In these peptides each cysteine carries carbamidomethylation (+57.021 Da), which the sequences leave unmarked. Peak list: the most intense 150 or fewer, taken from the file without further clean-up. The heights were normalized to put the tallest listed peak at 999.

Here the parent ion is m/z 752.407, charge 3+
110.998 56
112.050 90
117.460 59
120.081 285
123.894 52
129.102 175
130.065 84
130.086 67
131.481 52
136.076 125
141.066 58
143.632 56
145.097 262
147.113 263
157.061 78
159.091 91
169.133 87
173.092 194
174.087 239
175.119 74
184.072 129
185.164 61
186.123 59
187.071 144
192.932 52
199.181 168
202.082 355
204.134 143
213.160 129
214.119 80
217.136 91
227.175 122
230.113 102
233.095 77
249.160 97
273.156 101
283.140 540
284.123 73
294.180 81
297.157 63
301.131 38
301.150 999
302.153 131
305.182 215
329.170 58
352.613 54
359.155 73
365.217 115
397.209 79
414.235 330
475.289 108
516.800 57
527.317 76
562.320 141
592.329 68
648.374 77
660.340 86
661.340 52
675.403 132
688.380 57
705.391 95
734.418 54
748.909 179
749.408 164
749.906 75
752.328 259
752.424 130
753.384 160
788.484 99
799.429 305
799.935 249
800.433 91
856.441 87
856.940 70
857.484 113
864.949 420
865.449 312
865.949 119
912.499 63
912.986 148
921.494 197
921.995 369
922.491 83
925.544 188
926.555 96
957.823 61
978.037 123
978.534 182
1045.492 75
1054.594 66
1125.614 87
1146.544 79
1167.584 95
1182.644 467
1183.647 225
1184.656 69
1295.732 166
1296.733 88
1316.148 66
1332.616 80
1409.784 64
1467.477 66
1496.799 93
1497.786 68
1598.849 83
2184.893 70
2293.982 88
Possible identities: {"NSVIIMTSNLGAEHLLSGLTGK": "99%"}
Calculated mass: 2254.1991 Da; Cleavages seen: 19 of 21; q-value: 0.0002
Fragment ions: y1-H2O 129.102, y1-NH3 130.086, y1 147.113, a2 174.087, b2-H2O 184.072, int(VI-CO) 185.164, y2-H2O 186.123, int(II-CO) 199.181, b2 202.082, y2 204.134, int(VI) 213.160, int(II) 227.175, int(MT) 233.095, a3 273.156, b3-H2O 283.140, b3-NH3 284.123, b3 301.150, b3 13C 302.153, y3 305.182, b4-NH3 397.209, b4 414.235, y5 475.289, b5 527.317, y6 562.320, y13 2+ 648.374, y7 675.403, y14 2+ 705.391, y15 2+ 748.909, y15 2+ 13C 749.408, y15 2+ 13C2 749.906, y8 788.484, y16 2+ 799.429, y16 2+ 13C 799.935, y16 2+ 13C2 800.433, y17-NH3 2+ 856.441, y17-NH3 2+ 13C 856.940, y17 2+ 864.949, y17 2+ 13C 865.449, y17 2+ 13C2 865.949, y18-H2O 2+ 912.499, y18-NH3 2+ 912.986, y18 2+ 921.494, y18 2+ 13C 921.995, y18 2+ 13C2 922.491, y9 925.544, y9 13C 926.555, y19 2+ 978.037, y19 2+ 13C 978.534, y10 1054.594, y11 1125.614, y12 1182.644, y12 13C 1183.647, y12 13C2 1184.656, y13 1295.732, y13 13C 1296.733, y14 1409.784, y15 1496.799

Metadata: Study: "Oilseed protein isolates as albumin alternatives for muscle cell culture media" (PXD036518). The study tests bulk oilseed protein isolates from rapeseed, cottonseed and soybean as cheap replacements for recombinant albumin in serum-free media for bovine muscle stem cells. The isolates were characterized by shotgun proteomics to relate their protein composition to their function in culture. Sample details: organism: Brassica napus; material: rapeseed protein isolate; extract: alkaline extraction, acid precipitation, soluble at pH 7.2, ultrafiltration 3 kDa. Digestion was done with trypsin. The mass spectrometer used was Orbitrap Exploris 480, with HCD as the fragmentation method.